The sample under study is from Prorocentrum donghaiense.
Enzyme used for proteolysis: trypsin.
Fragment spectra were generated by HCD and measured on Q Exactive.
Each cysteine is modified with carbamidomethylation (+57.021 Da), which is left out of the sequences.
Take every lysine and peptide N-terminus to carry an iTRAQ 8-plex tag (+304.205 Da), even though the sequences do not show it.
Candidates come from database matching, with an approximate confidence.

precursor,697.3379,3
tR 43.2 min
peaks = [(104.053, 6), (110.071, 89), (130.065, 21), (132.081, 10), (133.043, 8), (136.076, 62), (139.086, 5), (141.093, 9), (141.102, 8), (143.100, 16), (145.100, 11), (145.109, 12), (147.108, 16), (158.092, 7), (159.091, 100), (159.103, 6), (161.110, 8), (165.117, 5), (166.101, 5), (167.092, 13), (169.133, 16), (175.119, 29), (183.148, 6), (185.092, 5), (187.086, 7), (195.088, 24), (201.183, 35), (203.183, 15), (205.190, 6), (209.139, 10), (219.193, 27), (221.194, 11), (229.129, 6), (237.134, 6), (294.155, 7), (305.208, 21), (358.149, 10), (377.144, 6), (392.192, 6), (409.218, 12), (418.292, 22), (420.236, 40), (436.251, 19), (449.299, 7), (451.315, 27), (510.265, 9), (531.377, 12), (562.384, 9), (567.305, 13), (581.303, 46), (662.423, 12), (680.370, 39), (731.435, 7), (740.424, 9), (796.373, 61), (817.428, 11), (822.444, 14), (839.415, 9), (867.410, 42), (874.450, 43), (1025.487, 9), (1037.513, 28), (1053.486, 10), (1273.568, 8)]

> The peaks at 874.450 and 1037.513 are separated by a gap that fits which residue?
Delta = 163.063; match: tyrosine (Y) (residue mass 163.063).

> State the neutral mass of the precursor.
2088.992 Da. Working: subtract the proton mass 1.00728 from the m/z, then multiply by 3.

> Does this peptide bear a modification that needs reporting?
None to report.

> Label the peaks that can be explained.
175.119: y1 +R; 409.218: y3 +YA; 510.265: y4 +T; 581.303: y5 +A; 680.370: y6 +V; 817.428: y7 +H; 874.450: y8 +G; 1037.513: y9 +Y; 420.236: b1 +D; 567.305: b2 +F; 796.373: b4 +ND; 867.410: b5 +A; 1053.486: b6 +W; 1273.568: b8 +YG; 158.092: y1-NH3; 229.129: y2-NH3; 392.192: y3-NH3; 839.415: a5; 167.092: internal GH-CO; 195.088: internal GH; 209.139: internal HV-CO; 237.134: internal HV; 294.155: internal GHV; 358.149: internal YGH; 377.144: internal FND; 110.071: immonium H; 136.076: immonium Y; 159.091: immonium W

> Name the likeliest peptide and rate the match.
DFNDAWYGHVATYAR - high, 99%

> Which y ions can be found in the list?
y1, y3, y4, y5, y6, y7, y8 and y9.

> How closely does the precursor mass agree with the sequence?
The calculated value is m/z 697.3393, and the resulting error is -2.0 ppm.